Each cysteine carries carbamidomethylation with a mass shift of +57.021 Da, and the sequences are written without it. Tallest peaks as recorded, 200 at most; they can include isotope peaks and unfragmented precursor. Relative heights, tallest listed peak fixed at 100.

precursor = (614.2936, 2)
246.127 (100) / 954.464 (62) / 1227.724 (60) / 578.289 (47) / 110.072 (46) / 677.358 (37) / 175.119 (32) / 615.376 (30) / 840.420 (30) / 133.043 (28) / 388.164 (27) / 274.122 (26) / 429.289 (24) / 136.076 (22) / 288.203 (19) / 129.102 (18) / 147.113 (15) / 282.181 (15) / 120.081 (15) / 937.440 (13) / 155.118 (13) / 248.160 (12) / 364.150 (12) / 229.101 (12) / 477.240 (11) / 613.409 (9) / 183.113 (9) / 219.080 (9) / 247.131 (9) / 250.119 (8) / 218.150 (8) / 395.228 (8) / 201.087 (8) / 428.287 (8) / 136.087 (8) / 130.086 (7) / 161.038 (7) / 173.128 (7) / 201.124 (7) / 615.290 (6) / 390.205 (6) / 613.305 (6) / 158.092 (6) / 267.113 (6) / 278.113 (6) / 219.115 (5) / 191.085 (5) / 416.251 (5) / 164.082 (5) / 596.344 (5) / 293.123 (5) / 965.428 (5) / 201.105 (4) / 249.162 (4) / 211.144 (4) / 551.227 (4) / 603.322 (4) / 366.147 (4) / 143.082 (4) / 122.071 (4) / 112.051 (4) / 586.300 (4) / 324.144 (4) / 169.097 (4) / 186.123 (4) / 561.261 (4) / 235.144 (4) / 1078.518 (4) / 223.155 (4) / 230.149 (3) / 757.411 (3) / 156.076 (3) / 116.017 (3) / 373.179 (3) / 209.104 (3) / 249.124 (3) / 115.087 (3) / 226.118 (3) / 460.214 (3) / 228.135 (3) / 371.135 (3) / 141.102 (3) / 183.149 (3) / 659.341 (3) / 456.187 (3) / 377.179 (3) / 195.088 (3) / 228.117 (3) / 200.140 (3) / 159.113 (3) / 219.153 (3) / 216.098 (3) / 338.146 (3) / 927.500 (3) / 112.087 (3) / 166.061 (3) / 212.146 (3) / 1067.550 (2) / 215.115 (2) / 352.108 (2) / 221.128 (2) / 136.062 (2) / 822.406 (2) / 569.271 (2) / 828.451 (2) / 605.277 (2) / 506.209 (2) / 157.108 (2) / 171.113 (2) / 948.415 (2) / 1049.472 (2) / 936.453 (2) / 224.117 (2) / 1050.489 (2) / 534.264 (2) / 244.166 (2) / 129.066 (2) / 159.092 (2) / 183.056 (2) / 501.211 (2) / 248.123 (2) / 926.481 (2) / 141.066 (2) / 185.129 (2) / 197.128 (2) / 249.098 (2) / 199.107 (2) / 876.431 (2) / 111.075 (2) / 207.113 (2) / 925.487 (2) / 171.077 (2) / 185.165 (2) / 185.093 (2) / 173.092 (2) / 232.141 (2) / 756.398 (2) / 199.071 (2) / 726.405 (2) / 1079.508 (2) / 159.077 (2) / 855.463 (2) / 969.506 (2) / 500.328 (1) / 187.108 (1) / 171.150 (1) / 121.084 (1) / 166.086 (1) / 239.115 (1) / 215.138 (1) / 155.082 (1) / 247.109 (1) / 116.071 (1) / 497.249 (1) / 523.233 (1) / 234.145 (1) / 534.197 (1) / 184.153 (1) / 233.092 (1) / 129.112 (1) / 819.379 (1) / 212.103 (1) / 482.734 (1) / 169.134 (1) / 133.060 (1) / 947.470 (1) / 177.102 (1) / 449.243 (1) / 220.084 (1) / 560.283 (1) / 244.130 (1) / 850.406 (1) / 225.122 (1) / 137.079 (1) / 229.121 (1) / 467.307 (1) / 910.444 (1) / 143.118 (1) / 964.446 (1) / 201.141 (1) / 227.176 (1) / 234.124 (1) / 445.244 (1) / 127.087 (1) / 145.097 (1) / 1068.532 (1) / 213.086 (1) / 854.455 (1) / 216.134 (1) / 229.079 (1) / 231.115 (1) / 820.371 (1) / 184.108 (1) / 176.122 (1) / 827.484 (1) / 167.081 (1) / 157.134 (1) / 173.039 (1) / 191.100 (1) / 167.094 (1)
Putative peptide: CLNYVTSSQR, 99%
PTMs: only the fixed ones
Molecular formula: C50H82N16O18S
Precursor mass error: +1.0 ppm
Cleavages seen: 8 of 9
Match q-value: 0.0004
Peak annotations: 112.087 (Imm-R-NH3), 129.112 (Imm-R), 133.043 (a(1)), 136.076 (Imm-Y), 137.079 (Imm-Y isotope), 157.108 (y(1)-H2O), 158.092 (y(1)-NH3), 173.128 (VT-CO internal), 175.119 (y(1)), 176.122 (y(1) isotope), 183.113 (VT-H2O internal), 200.140 (LN-CO internal), 201.124 (VT internal), 216.098 (SQ internal), 228.135 (LN internal), 246.127 (a(2)), 247.131 (a(2) isotope), 250.119 (NY-CO internal), 274.122 (b(2)), 278.113 (NY internal), 371.135 (b(3)-NH3), 373.179 (y(3)-NH3), 377.179 (NYV internal), 388.164 (b(3)), 390.205 (y(3)), 460.214 (y(4)-NH3), 477.240 (y(4)), 523.233 (a(4)), 534.197 (b(4)-NH3), 551.227 (b(4)), 560.283 (y(5)-H2O), 561.261 (y(5)-NH3), 578.289 (y(5)), 659.341 (y(6)-H2O), 677.358 (y(6)), 820.371 (b(7)-H2O), 822.406 (y(7)-H2O), 840.420 (y(7)), 936.453 (y(8)-H2O), 937.440 (y(8)-NH3), 954.464 (y(8)), 1067.550 (y(9))

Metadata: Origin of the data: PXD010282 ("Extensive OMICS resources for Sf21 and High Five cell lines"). Species in the dataset: Spodoptera frugiperda and Trichoplusia ni. Sample details: strain: Sf21; material: cells; extract: tryptic peptides, high pH reversed-phase prefractionated; method: MaxQuant Andromeda peak list, HCD FTMS. The peptides come from proteins digested with trypsin. Processing: isotope clusters collapsed and converted to charge 1; other peaks left as measured.